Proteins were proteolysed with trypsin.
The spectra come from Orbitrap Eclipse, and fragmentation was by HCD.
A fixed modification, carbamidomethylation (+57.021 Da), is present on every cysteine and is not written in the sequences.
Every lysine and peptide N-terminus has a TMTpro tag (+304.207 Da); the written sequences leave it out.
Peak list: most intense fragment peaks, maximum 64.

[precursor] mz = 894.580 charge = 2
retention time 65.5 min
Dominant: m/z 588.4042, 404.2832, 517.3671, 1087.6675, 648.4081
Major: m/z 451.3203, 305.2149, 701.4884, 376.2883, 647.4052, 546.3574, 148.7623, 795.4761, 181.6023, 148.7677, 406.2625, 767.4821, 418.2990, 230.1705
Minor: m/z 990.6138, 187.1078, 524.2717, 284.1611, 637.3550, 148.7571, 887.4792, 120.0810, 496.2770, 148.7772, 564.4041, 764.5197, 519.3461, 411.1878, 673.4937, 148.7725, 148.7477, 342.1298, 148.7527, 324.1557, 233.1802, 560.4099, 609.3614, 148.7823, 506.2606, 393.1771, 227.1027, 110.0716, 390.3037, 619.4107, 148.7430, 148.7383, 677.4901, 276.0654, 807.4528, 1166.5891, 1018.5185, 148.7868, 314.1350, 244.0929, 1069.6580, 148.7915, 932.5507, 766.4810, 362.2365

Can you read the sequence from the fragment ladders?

With a charge of 2+, the precursor at m/z 894.580 amounts to 1787.145 Da as a neutral molecule.

y ladder, read from the C-terminal end, beginning with water plus a proton (19.018):
y1 451.3203: +432.3025 = K(+304.21)
y2 564.4041: +113.0838 = L/I
y3 677.4901: +113.0860 = L/I
y4 764.5197: +87.0296 = S
y6 990.6138: +226.0941 = perhaps E + P (order unknown)
y7 1087.6675: +97.0537 = P
Step from the last y ion to MH+: 700.49 = a gap (residues unknown)

b ladder as read from the N-terminus, with a proton (1.007) as the base:
b1 404.2832: +403.2759 = V with the terminal +304.21
b2 517.3671: +113.0839 = L/I
b3 588.4042: +71.0371 = A
b4 701.4884: +113.0842 = L/I

Together the steps give VLALP<226.0941>SLLK, with each open stretch written as its mass. L is written for L/I.

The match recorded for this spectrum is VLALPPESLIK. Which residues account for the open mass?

PE accounts for the 226.0941 gap (calc. 226.095).
The peptide's calculated mass is 1787.142 Da.

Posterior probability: 0.99
Explained peaks: int(PE) 227.1027 | intact tag 305.2149 | int(PES) 314.1350 | int(PPE) 324.1557 | a1 376.2883 | b1 404.2832 | int(PPES) 411.1878 | y1 451.3203 | b2 517.3671 | int(PPESL) 524.2717 | a3 560.4099 | y2 564.4041 | b3 588.4042 | int(PPESLI) 637.3550 | a4 673.4937 | y3 677.4901 | b4 701.4884 | y4 764.5197 | y6 990.6138 | y7-H2O 1069.6580 | y7 1087.6675